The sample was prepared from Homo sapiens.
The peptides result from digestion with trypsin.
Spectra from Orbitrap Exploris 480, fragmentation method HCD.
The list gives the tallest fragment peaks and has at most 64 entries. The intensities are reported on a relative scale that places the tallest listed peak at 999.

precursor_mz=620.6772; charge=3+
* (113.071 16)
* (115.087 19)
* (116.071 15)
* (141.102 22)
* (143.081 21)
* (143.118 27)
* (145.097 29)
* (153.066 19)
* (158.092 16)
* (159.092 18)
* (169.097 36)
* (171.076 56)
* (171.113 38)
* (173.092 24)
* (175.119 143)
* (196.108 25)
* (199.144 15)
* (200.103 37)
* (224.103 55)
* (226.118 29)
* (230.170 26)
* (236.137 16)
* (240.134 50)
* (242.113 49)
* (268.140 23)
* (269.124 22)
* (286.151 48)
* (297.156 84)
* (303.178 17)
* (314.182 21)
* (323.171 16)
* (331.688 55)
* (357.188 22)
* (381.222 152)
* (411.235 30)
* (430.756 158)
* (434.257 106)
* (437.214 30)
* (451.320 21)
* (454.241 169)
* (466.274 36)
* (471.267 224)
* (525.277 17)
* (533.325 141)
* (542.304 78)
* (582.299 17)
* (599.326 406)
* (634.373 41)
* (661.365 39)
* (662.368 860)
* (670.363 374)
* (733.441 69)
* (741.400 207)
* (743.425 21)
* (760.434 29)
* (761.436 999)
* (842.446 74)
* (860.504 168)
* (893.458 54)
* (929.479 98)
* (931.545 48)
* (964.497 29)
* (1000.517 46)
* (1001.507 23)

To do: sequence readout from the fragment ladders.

Given a precursor m/z of 620.6772 and a charge of 3+, the neutral mass equals 1859.010 Da.

Reading from the C-terminal end, the y series starts at water plus a proton (19.018):
y1 175.119: +156.101 = R
y2 303.178: +128.059 = Q
y4 471.267: +168.089 = perhaps A + P (order unknown)
y5 542.304: +71.037 = A
y6 599.326: +57.022 = G
y7 670.363: +71.037 = A
y8 741.400: +71.037 = A
y9 842.446: +101.046 = T
y10 929.479: +87.033 = S
y11 1000.517: +71.038 = A
MH+ exceeds the last y ion by 859.50, corresponding to a gap that this step does not resolve

b-ion series, N-terminus onward, starting at 1.007 (a proton):
b1 434.257: +433.250 = E with the terminal +304.21
b2 533.325: +99.068 = V
b3 662.368: +129.043 = E
b4 761.436: +99.068 = V
b5 860.504: +99.068 = V
b6 931.545: +71.041 = A

Reading, N- to C-terminus: [TMTpro]-EVEVVASTAAGA[gap 168.089]QR (unresolved stretches are given as masses).

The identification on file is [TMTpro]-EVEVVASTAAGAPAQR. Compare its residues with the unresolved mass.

Gap 168.089 -> PA (168.090)
Total: 1859.007 Da calculated, 1859.010 Da from the precursor.

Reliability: almost certain
Peak identities: b4 at 761.436, b3 at 662.368, y6 at 599.326, y7 at 670.363, y4 at 471.267, y8 at 741.400, y4-NH3 at 454.241, b5 at 860.504, y1 at 175.119, b2 at 533.325, b1 at 434.257, y10 at 929.479, int(PAQ) at 297.156, y5 at 542.304, y9 at 842.446, a4 at 733.441, int(APA) at 240.134, y2-NH3 at 286.151, b6 at 931.545, y11 at 1000.517, a3 at 634.373, int(VA) at 171.113, int(AQ) at 200.103, int(AP) at 169.097, int(GAP) at 226.118, int(TA-CO) at 145.097, int(VA-CO) at 143.118, int(TA) at 173.092, y3-NH3 at 357.188, int(AP-CO) at 141.102, int(AA) at 143.081, b4-H2O at 743.425, int(AA-CO) at 115.087, y5-NH3 at 525.277, y2 at 303.178, y6-NH3 at 582.299, y1-NH3 at 158.092, y4^2 at 236.137, int(VV) at 199.144